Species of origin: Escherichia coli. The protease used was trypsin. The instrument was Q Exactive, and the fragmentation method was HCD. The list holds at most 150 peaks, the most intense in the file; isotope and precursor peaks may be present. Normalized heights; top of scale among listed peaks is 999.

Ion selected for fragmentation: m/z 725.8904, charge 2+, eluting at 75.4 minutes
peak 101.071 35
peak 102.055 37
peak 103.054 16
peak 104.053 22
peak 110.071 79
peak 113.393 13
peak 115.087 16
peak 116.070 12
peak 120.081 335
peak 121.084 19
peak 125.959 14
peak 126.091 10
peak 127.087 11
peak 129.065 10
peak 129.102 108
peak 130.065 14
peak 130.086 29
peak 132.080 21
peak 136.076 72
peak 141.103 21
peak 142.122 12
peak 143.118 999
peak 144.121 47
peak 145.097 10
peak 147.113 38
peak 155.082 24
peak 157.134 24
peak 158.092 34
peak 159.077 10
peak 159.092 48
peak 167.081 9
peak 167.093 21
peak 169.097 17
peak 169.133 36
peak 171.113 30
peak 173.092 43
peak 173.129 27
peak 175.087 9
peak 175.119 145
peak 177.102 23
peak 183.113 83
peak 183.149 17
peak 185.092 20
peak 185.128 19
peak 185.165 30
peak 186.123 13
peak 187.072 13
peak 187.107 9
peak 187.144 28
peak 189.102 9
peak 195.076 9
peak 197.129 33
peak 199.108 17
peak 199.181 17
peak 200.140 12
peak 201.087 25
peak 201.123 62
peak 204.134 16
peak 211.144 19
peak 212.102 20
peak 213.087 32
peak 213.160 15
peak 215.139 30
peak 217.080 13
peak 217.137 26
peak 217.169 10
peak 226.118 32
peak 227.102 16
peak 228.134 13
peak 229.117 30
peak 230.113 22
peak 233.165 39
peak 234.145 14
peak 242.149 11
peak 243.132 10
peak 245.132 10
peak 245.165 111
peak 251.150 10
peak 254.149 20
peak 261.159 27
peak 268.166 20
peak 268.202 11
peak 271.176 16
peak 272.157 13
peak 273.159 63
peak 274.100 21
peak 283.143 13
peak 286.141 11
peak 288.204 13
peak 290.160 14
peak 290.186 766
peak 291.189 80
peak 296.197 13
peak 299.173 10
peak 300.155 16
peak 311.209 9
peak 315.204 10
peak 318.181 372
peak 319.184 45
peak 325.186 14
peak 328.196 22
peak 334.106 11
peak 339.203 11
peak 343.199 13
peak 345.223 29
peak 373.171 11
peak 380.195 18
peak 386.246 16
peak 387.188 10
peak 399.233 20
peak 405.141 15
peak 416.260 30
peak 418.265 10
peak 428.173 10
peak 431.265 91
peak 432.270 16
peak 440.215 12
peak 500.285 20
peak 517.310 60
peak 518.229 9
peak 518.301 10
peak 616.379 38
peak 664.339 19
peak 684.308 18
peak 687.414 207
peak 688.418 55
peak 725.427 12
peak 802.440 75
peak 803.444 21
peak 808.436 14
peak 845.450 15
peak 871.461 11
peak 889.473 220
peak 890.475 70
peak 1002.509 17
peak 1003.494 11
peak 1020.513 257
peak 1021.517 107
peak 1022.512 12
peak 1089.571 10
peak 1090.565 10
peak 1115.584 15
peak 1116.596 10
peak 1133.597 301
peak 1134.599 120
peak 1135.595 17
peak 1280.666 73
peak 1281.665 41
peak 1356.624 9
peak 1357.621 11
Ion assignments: int AG-CO 101.071; imm. M 104.053; imm. F 120.081; imm. F iso1 121.084; int AG 129.065; a1 143.118; a1 iso1 144.121; int TA-CO 145.097; int TA-H2O 155.082; y1-NH3 158.092; int DA-CO 159.077; b1 171.113; int TA 173.092; int VT-CO 173.129; y1 175.119; int VT-H2O 183.113; int DA 187.072; int VT 201.123; int TAG-H2O 212.102; int LM-CO 217.137; int TAG 230.113; int FL-CO 233.165; int AGL 242.149; int LM 245.132; int FL 261.159; y2-NH3 271.176; int DAV 286.141; y2 288.204; a2 290.186; a2 iso1 291.189; b2 318.181; b2 iso1 319.184; y3-NH3 328.196; int MSD 334.106; int AVTA 343.199; y3 345.223; int SDAV 373.171; int DAVT 387.188; y4-NH3 399.233; int MSDA 405.141; y4 416.260; b3 431.265; b3 iso1 432.270; y5-NH3 500.285; y5 517.310; y6 616.379; y7 687.414; y7 iso1 688.418; y8 802.440; y8 iso1 803.444; y9-H2O 871.461; y9 889.473; y9 iso1 890.475; y10-H2O 1002.509; y10-NH3 1003.494; y10 1020.513; y10 iso1 1021.517; y10 iso2 1022.512; y11-H2O 1115.584; y11-H2O iso1 1116.596; y11 1133.597; y11 iso1 1134.599; y11 iso2 1135.595; y12 1280.666; y12 iso1 1281.665
Likeliest peptide: [Carbamidomethyl]-LFLMSDAVTAGLR
How sure: very likely, 85%
Other contenders: none in contention
Modifications: carbamidomethylation on the N-terminus
Formula: C64H107N17O19S
Calculated mass: 1449.7650 Da
Precursor mass error: +0.9 ppm
Share of listed intensity explained: 75%
Order not fixed by the main ion series: none